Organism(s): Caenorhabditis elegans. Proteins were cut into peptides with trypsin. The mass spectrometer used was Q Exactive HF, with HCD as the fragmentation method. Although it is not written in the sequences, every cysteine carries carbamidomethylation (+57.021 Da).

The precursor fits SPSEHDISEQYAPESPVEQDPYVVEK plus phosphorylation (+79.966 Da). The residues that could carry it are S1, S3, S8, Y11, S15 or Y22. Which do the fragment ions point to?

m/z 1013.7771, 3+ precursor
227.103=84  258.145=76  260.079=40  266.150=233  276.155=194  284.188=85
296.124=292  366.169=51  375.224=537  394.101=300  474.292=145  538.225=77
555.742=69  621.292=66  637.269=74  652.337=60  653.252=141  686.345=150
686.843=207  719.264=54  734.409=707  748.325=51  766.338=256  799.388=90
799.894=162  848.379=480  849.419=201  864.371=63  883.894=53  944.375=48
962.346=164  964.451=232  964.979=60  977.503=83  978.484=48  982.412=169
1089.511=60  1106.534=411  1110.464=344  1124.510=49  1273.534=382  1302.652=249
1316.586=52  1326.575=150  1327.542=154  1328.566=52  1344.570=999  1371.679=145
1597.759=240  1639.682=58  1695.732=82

The ion evidence from y14(2+) at 848.379, b11 at 1273.534 and b12 at 1344.570 matches a modified S15 and not a modification on Y11. Judged by y14(2+) at 848.379, b11 at 1273.534 and b12 at 1344.570, the fit is to S15 and not to S8. y6 at 734.409, y9 at 1106.534 and y11 at 1302.652 can be matched with the modification on S15, but not with it on Y22. The modification is assigned to S15: SPSEHDISEQYAPES(+79.97)PVEQDPYVVEK.

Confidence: secure
Fragment annotation: int(PE) = 227.103, y2-18 = 258.145, y2 = 276.155, y3 = 375.224, int(PES(+79.97)) = 394.101, y4 = 474.292, b5 = 538.225, b10(2+) = 555.742, b11(2+) = 637.269, b6 = 653.252, y12-98(2+) = 686.345, y12-98(2+) iso1 = 686.843, int(PES(+79.97)PVE) = 719.264, y6 = 734.409, b7-18 = 748.325, b7 = 766.338, y14-98(2+) = 799.388, y14-98(2+) iso1 = 799.894, y14(2+) = 848.379, y15(2+) = 883.894, y8 = 977.503, b9 = 982.412, y9-17 = 1089.511, y9 = 1106.534, b10 = 1110.464, b11 = 1273.534, y11 = 1302.652, b12-17 = 1327.542, b12 = 1344.570, y12-98 = 1371.679, y14-98 = 1597.759, b15-98 = 1639.682, y14 = 1695.732